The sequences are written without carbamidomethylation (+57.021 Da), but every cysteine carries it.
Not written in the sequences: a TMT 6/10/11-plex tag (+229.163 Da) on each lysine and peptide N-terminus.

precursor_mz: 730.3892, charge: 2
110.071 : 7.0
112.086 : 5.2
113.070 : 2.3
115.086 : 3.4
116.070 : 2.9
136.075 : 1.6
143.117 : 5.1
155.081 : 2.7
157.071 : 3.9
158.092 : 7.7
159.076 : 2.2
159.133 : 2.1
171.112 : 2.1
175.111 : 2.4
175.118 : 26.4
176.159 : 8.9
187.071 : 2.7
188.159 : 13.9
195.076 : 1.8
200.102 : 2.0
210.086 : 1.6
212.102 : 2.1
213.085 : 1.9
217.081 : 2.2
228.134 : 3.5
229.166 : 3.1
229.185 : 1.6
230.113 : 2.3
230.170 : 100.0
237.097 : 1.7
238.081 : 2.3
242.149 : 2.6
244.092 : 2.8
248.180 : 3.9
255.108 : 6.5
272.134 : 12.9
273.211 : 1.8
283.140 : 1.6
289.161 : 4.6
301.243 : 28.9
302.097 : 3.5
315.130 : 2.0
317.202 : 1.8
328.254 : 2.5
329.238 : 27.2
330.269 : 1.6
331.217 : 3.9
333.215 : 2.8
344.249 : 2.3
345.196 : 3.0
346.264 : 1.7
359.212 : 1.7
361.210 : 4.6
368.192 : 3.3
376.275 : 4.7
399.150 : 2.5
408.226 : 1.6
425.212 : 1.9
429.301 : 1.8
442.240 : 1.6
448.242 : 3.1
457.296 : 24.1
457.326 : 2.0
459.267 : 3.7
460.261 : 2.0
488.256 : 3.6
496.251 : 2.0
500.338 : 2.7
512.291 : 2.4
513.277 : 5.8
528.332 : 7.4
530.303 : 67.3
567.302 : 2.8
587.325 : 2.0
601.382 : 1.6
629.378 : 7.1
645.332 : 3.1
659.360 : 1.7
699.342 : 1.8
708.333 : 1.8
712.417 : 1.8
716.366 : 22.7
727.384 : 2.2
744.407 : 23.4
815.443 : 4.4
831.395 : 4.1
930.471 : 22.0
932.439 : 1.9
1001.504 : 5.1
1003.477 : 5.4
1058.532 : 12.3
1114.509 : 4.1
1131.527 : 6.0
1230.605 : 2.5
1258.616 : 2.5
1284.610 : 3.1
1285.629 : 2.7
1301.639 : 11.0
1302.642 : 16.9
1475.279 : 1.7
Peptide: VQATDADAGLNR
Certainty: 99%
Modifications: only the fixed ones | Chemical formula: C57[13C]4H103N18[15N]O22 | Share of listed intensity explained: 72% | Bonds covered: 11 of 11 | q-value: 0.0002 | Protein: Protocadherin Fat 1 (FAT1, Q14517) | Position in protein: 3147-3158 | Taxon: Homo sapiens
Peaks accounted for: 112.086 imm(R-NH3), 143.117 int. GL-CO, 158.092 y1-NH3, 159.076 int. DA-CO, 171.112 int. GL, 175.118 y1, 187.071 int. DA, 200.102 int. QA, 217.081 int. TD, 228.134 int. LN, 230.170 tag ion, 242.149 int. AGL, 244.092 int. DAG, 272.134 y2-NH3, 289.161 y2, 301.243 a1, 302.097 int. DAD, 315.130 int. ADAG, 329.238 b1, 429.301 a2, 442.240 y4-NH3, 457.296 b2, 459.267 y4, 500.338 a3, 513.277 y5-NH3, 528.332 b3, 530.303 y5, 601.382 a4, 629.378 b4, 645.332 y6, 699.342 y7-NH3, 716.366 y7, 727.384 b5-NH3, 744.407 b5, 815.443 b6, 831.395 y8, 930.471 b7, 932.439 y9, 1001.504 b8, 1003.477 y10, 1058.532 b9, 1114.509 y11-NH3, 1131.527 y11

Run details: Derived from Homo sapiens. Experimental condition: strain: KKU-100; material: biliary tract cancer cells; extract: whole proteome. The enzyme used for digestion was trypsin. For these measurements the instrument was Q Exactive.